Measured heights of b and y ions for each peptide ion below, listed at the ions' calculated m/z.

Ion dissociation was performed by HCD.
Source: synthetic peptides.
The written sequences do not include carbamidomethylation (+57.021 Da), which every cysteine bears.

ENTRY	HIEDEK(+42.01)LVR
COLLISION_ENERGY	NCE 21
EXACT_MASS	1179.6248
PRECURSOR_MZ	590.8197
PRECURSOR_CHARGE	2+
(175.119,60) = y1; (251.150,629) = b2; (380.193,40) = b3; (387.271,10) = y3; (495.220,80) = b4; (522.290,60) = y8^2; (557.377,30) = y4; (624.262,30) = b5; (686.420,100) = y5; (794.368,10) = b6
(801.446,120) = y6; (907.452,30) = b7; (930.489,999) = y7; (1006.520,60) = b8; (1043.573,300) = y8

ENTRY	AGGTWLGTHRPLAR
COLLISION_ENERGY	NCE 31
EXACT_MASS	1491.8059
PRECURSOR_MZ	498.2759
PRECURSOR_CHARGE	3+
(129.066,140) = b2; (175.119,60) = y1; (186.087,70) = b3; (287.135,60) = b4; (306.701,20) = y5^2; (375.230,50) = y6^2; (425.754,50) = y7^2; (454.265,799) = y8^2; (456.293,70) = y4; (473.214,20) = b5
(510.807,889) = y9^2; (603.846,999) = y10^2; (654.370,190) = y11^2; (682.881,460) = y12^2; (711.392,609) = y13^2

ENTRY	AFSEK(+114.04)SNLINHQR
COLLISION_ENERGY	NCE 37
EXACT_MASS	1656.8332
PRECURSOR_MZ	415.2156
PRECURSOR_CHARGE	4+
(175.119,220) = y1; (219.113,120) = b2; (220.622,80) = y3^2; (277.643,70) = y4^2; (303.178,230) = y2; (306.145,20) = b3; (334.185,50) = y5^2; (390.727,60) = y6^2; (440.236,320) = y3; (447.749,30) = y7^2
(491.265,80) = y8^2; (554.279,999) = y4; (612.334,20) = y9^2; (667.363,440) = y5; (678.339,50) = b11^2; (780.448,120) = y6; (894.490,90) = y7; (981.522,140) = y8

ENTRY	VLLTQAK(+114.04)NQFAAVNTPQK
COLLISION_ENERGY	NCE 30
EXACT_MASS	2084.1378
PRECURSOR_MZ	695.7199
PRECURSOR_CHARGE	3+
(147.113,50) = y1; (213.160,999) = b2; (275.171,40) = y2; (326.244,150) = b3; (343.695,10) = y6^2; (372.224,779) = y3; (427.292,70) = b4; (473.272,190) = y4; (488.267,10) = y9^2; (491.788,20) = b8^2
(552.296,20) = y10^2; (555.350,30) = b5; (555.817,30) = b9^2; (587.315,380) = y5; (626.387,40) = b6; (629.351,10) = b10^2; (664.870,10) = b11^2; (686.383,330) = y6; (730.386,70) = y12^2; (757.420,639) = y7
(765.905,110) = y13^2; (828.457,799) = y8; (829.934,30) = y14^2; (868.525,20) = b7; (880.458,170) = y15^2; (937.000,150) = y16^2; (975.526,350) = y9; (982.568,20) = b8; (993.542,10) = y17^2; (1103.584,100) = y10
(1110.627,20) = b9; (1217.627,140) = y11; (1459.765,30) = y12; (1530.802,30) = y13

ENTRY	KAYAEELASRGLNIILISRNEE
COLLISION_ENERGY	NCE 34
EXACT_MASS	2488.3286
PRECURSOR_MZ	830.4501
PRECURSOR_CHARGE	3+
(148.060,50) = y1; (200.139,283) = b2; (363.203,200) = b3; (391.146,33) = y3; (434.240,150) = b4; (547.247,50) = y4; (560.293,50) = b10^2; (563.282,83) = b5; (588.804,17) = b11^2; (634.279,250) = y5
(645.346,33) = b12^2; (692.325,67) = b6; (702.367,300) = b13^2; (747.363,283) = y6; (758.910,183) = b14^2; (763.936,50) = y13^2; (805.409,33) = b7; (807.452,133) = y14^2; (815.452,133) = b15^2; (842.971,316) = y15^2
(860.447,483) = y7; (871.994,50) = b16^2; (876.446,33) = b8; (899.513,433) = y16^2; (964.034,516) = y17^2; (973.531,283) = y8; (1028.555,599) = y18^2; (1064.074,749) = y19^2; (1086.615,67) = y9; (1145.605,999) = y20^2
(1181.124,849) = y21^2; (1200.658,50) = y10; (1370.764,50) = y12

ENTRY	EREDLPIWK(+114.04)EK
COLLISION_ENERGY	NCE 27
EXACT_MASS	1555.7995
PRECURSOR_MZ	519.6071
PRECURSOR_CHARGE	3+
(147.113,20) = y1; (265.614,10) = b4^2; (276.155,50) = y2; (322.156,40) = b5^2; (352.690,100) = y4^2; (370.682,410) = b6^2; (427.224,10) = b7^2; (457.758,280) = y6^2; (514.300,10) = y7^2; (518.293,260) = y3
(520.264,50) = b8^2; (530.221,260) = b4; (641.333,20) = b9^2; (643.305,999) = b5; (704.373,869) = y4; (740.357,10) = b6; (817.457,180) = y5; (853.441,240) = b7; (914.509,90) = y6; (1039.521,10) = b8

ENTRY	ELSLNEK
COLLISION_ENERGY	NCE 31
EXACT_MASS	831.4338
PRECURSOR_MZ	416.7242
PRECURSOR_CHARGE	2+
(147.113,160) = y1; (243.134,40) = b2; (276.155,210) = y2; (295.661,50) = y5^2; (390.198,749) = y3; (503.282,280) = y4; (590.314,999) = y5; (703.398,30) = y6

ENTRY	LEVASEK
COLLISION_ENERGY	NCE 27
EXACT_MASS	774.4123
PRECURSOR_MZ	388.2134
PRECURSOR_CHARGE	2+
(147.113,240) = y1; (243.134,500) = b2; (276.155,90) = y2; (363.187,240) = y3; (434.225,320) = y4; (533.293,999) = y5; (662.336,559) = y6

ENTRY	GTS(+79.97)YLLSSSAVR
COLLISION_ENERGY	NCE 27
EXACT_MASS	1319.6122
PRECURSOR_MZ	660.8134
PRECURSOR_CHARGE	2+
(159.076,30) = b2; (175.119,50) = y1; (274.187,20) = y2; (326.075,60) = b3; (345.224,40) = y3; (416.748,10) = y8^2; (432.257,80) = y4; (489.138,20) = b4; (519.289,200) = y5; (602.222,50) = b5
(606.321,819) = y6; (719.405,999) = y7; (832.489,390) = y8; (995.552,120) = y9; (1162.550,30) = y10

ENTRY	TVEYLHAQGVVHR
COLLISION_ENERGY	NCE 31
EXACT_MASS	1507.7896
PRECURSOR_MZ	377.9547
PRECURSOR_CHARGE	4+
(156.593,120) = y2^2; (175.119,539) = y1; (201.123,380) = b2; (206.127,150) = y3^2; (255.661,30) = y4^2; (284.172,30) = y5^2; (301.835,90) = y8^3; (312.178,689) = y2; (330.166,20) = b3; (339.530,30) = y9^3
(348.201,20) = y6^2; (383.720,50) = y7^2; (393.884,30) = y10^3; (411.246,999) = y3; (452.249,599) = y8^2; (508.791,170) = y9^2; (510.315,100) = y4; (567.336,390) = y5; (590.323,140) = y10^2; (654.844,90) = y11^2
(695.395,220) = y6; (766.432,390) = y7; (903.491,70) = y8

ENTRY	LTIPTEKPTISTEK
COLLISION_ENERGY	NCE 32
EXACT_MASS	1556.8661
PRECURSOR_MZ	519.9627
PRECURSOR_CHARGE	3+
(147.113,80) = y1; (215.139,260) = b2; (276.155,30) = y2; (289.163,20) = y5^2; (377.203,30) = y3; (388.213,20) = y7^2; (452.261,30) = y8^2; (464.235,80) = y4; (516.782,20) = y9^2; (567.306,130) = y10^2
(577.319,30) = y5; (615.832,999) = y11^2; (672.374,110) = y12^2; (678.367,20) = y6; (722.898,20) = y13^2; (775.420,350) = y7; (903.515,60) = y8; (1032.557,60) = y9; (1133.605,50) = y10; (1230.658,40) = y11

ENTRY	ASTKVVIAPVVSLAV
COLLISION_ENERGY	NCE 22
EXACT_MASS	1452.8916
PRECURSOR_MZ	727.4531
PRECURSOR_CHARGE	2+
(189.123,152) = y2; (302.207,85) = y3; (389.239,135) = y4; (434.269,102) = b9^2; (483.803,220) = b10^2; (487.287,51) = b5; (488.308,85) = y5; (533.337,559) = b11^2; (576.853,779) = b12^2; (586.356,135) = b6
(633.395,288) = b13^2; (668.914,999) = b14^2; (684.429,254) = y7; (699.440,457) = b7; (755.466,237) = y8; (770.477,390) = b8; (868.550,34) = y9; (966.598,169) = b10; (967.619,51) = y10; (1065.667,169) = b11
(1066.687,68) = y11; (1152.699,119) = b12; (1265.783,51) = b13

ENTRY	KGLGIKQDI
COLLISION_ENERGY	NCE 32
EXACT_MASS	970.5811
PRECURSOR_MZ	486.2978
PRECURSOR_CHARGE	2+
(132.102,405) = y1; (186.124,214) = b2; (247.129,476) = y2; (299.208,381) = b3; (356.229,167) = b4; (363.237,143) = b7^2; (375.187,190) = y3; (420.751,999) = b8^2; (469.313,809) = b5; (503.282,738) = y4
(597.408,714) = b6; (616.366,71) = y5; (673.388,428) = y6; (725.467,214) = b7; (786.472,190) = y7; (840.494,238) = b8; (843.493,619) = y8